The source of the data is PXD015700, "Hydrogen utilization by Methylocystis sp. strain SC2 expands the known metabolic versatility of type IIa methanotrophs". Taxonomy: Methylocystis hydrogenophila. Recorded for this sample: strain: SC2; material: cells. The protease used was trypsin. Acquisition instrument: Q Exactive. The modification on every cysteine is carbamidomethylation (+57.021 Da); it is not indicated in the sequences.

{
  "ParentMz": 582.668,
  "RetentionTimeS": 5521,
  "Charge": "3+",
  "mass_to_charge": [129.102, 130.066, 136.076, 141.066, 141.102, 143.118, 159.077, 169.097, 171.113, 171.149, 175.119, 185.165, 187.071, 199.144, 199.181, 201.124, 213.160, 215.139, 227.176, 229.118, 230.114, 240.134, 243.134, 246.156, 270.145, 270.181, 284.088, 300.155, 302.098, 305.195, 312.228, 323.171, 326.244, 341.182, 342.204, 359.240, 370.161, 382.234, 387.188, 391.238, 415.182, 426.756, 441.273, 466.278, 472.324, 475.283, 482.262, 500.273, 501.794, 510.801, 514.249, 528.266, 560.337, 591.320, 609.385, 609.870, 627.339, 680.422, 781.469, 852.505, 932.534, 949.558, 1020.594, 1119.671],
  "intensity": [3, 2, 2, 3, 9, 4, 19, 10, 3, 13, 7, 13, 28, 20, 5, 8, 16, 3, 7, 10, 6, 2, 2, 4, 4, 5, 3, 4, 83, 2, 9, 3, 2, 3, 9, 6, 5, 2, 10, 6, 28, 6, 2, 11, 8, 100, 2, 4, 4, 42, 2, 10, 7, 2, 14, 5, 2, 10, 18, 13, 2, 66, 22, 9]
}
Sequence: DADLLVVAPATAHILAR
Chance of being right: 99%
Bonds covered: 15 of 16 | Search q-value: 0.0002 | Neutral mass: 1744.982 Da
Annotated peaks:
m/z 141.10: int(AP-CO)
m/z 143.12: int(VA-CO)
m/z 159.08: a2
m/z 169.10: int(AP)
m/z 171.11: int(VA)
m/z 171.15: int(VV-CO)
m/z 175.12: y1
m/z 185.17: int(LV-CO)
m/z 187.07: b2
m/z 199.14: int(VV)
m/z 199.18: int(LL-CO)
m/z 201.12: int(DL-CO)
m/z 213.16: int(LV)
m/z 227.18: int(LL)
m/z 229.12: int(DL)
m/z 240.13: int(APA)
m/z 246.16: y2
m/z 270.15: int(PAT)
m/z 270.18: int(VVA)
m/z 284.09: b3-H2O
m/z 300.16: int(ADL)
m/z 302.10: b3
m/z 305.20: y5²⁺
m/z 312.23: int(LVV)
m/z 326.24: int(LLV)
m/z 341.18: int(APAT)
m/z 342.20: int(DLL)
m/z 359.24: y3
m/z 382.23: y7-H2O²⁺
m/z 387.19: a4
m/z 391.24: y7²⁺
m/z 415.18: b4
m/z 426.76: y8²⁺
m/z 441.27: int(DLLV)
m/z 466.28: y9-H2O²⁺
m/z 472.32: y4
m/z 475.28: y9²⁺
m/z 500.27: a5
m/z 501.79: y10-H2O²⁺
m/z 510.80: y10²⁺
m/z 528.27: b5
m/z 560.34: y11²⁺
m/z 609.39: y5
m/z 609.87: y12²⁺
m/z 627.34: b6
m/z 680.42: y6
m/z 781.47: y7
m/z 852.51: y8
m/z 932.53: y9-NH3
m/z 949.56: y9
m/z 1020.59: y10
m/z 1119.67: y11